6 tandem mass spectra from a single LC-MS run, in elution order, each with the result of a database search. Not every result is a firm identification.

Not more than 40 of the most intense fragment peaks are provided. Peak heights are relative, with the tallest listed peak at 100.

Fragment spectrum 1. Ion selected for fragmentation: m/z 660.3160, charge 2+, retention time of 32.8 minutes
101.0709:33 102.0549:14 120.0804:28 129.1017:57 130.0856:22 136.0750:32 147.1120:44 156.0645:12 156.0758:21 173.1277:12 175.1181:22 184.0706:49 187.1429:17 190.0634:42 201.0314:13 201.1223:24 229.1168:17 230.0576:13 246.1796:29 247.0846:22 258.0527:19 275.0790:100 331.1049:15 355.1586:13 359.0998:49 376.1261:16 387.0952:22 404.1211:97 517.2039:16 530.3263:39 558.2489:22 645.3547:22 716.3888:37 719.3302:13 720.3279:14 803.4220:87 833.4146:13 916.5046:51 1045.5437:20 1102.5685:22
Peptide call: [Carbamidomethyl]-C[Carbamidomethyl]GELSADGNIVK
Confidence: 0.90
Explained intensity: 64%
Residues whose order the peaks leave open: G8-I10
What each peak is: y1 147.1120, y2 246.1796, y5 530.3263, y6 645.3547, y7 716.3888, y8 803.4220, y9 916.5046, y10 1045.5437, y11 1102.5685, b2 275.0790, b3 404.1211, b4 517.2039, y1-H2O 129.1017, y1-NH3 130.0856, a1 190.0634, a2 247.0846, a3 376.1261, internal LS-CO 173.1277, internal LS 201.1223, Imm-E 102.0549

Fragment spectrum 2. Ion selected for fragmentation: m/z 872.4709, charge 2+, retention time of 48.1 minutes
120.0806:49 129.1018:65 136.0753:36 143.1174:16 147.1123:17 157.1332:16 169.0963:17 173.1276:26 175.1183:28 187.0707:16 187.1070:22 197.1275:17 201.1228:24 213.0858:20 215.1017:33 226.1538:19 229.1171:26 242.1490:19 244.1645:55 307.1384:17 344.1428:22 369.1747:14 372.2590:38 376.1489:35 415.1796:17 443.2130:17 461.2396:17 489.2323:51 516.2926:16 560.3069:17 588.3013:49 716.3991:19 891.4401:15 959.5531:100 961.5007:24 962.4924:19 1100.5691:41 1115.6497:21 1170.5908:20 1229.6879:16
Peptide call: VDLDANGVPDYLVKPK isolated at M+1
Confidence: 0.99
Explained intensity: 58%
Residues whose order the peaks leave open: V1-D2, L3-D4, G7-V8, P9-V13
What each peak is: y1 147.1123, y2 244.1645, y3 372.2590, y8 959.5531, y10 1115.6497, y11 1229.6879, b2 215.1017, b4 443.2130, y1-H2O 129.1018, y2-H2O 226.1538, a2 187.1070, internal DLD 344.1428, internal GVPD 369.1747, internal PDY 376.1489, internal DLDA 415.1796, internal PDYL 489.2323, internal PDYLV 588.3013, internal PDYLVK 716.3991, Imm-Y 136.0753

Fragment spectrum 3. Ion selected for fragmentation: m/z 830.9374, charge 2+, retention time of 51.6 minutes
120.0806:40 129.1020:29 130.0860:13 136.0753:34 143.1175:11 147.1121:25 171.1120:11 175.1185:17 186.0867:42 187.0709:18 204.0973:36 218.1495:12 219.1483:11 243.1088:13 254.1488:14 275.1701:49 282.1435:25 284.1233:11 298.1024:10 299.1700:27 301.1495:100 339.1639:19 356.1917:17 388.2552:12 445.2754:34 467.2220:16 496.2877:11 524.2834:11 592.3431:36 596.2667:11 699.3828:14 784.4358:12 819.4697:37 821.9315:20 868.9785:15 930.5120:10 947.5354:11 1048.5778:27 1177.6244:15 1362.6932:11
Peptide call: no reliable match

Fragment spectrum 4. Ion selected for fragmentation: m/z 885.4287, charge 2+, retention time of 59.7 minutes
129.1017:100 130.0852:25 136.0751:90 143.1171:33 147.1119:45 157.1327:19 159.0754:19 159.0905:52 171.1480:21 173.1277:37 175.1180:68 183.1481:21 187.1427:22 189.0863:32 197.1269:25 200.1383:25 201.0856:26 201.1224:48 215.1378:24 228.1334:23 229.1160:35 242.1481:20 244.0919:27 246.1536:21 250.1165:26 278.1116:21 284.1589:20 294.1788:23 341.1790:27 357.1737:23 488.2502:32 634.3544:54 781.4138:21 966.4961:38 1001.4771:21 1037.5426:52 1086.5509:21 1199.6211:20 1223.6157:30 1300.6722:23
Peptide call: STLDEWAANFPDKFK isolated at M+1
Confidence: 0.99
Explained intensity: 42%
Residues whose order the peaks leave open: S1-T2, L3-E5, A8-N9, P11-K13
What each peak is: y1 147.1119, y2 294.1788, y5 634.3544, y6 781.4138, y8 966.4961, y9 1037.5426, y10 1223.6157, b2 189.0863, y1-H2O 129.1017, y1-NH3 130.0852, b3-H2O 284.1589, internal PDK 341.1790, internal FPDK 488.2502, Imm-W 159.0905

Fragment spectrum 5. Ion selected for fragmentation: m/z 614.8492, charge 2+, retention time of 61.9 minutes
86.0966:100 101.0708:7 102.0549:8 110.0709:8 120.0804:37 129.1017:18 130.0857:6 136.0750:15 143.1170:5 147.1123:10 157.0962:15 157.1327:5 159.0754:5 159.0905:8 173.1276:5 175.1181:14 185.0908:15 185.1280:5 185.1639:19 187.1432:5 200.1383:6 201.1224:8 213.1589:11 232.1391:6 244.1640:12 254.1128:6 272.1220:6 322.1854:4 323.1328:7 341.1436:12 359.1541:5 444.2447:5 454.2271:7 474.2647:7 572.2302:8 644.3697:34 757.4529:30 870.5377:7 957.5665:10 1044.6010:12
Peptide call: SPSSILGLLE[Carbamidomethyl]R
Confidence: 0.70
Next best: other 0.30
What each peak is: y1 175.1181, y3 474.2647, y5 644.3697, y6 757.4529, y7 870.5377, y8 957.5665, y9 1044.6010, b2 185.0908, b3 272.1220, b4 359.1541, b3-H2O 254.1128, b4-H2O 341.1436, b5-H2O 454.2271, a2 157.0962, internal SI-CO 173.1276, internal SI 201.1224, Imm-L/I 86.0966

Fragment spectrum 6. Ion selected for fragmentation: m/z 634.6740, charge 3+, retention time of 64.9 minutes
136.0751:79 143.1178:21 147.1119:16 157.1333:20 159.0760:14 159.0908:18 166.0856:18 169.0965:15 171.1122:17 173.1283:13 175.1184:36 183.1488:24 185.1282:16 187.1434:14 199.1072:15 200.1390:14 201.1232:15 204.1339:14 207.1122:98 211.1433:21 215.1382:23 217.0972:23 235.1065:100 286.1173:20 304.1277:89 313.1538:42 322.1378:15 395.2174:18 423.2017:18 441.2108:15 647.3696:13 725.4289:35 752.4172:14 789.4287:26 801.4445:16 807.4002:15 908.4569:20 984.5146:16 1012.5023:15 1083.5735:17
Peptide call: TPPITLQELTC[Carbamidomethyl]TIQTGK isolated at M+1
Confidence: 0.90
Explained intensity: 9%
Residues whose order the peaks leave open: T1-P2, P3-T10, T12-T15
What each peak is: y1 147.1119, y2 204.1339, y6 647.3696, y7 807.4002, b2 199.1072, a2 171.1122

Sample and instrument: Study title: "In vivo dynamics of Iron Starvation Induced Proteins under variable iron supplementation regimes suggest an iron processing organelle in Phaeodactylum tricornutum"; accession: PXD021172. The sample under study is from Phaeodactylum tricornutum. enzyme=trypsin. Tandem mass spectra were obtained on Q Exactive Plus.